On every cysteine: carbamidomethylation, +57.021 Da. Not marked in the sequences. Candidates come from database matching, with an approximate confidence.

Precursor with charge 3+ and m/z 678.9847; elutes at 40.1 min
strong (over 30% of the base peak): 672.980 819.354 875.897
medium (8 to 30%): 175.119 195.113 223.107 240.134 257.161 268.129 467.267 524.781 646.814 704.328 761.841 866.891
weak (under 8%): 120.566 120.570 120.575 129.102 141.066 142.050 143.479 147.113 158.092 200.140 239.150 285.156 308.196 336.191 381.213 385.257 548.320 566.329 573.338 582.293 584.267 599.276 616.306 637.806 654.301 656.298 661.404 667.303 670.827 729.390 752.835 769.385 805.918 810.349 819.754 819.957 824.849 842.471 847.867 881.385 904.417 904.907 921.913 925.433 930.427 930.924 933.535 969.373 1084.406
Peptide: unassigned
Observed mass: 2033.932 Da

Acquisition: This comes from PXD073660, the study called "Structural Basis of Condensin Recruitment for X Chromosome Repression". Taxonomy: Caenorhabditis elegans. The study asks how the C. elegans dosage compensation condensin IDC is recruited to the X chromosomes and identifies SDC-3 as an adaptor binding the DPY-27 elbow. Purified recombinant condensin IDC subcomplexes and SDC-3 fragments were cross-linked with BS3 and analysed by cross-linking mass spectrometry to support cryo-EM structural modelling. Experimental condition: treatment: BS3 cross-linking; dose: 0.5 mM BS3; extract: in-gel trypsin digest of cross-linked bands. The protease here was trypsin. Spectra were acquired on Orbitrap Ascend.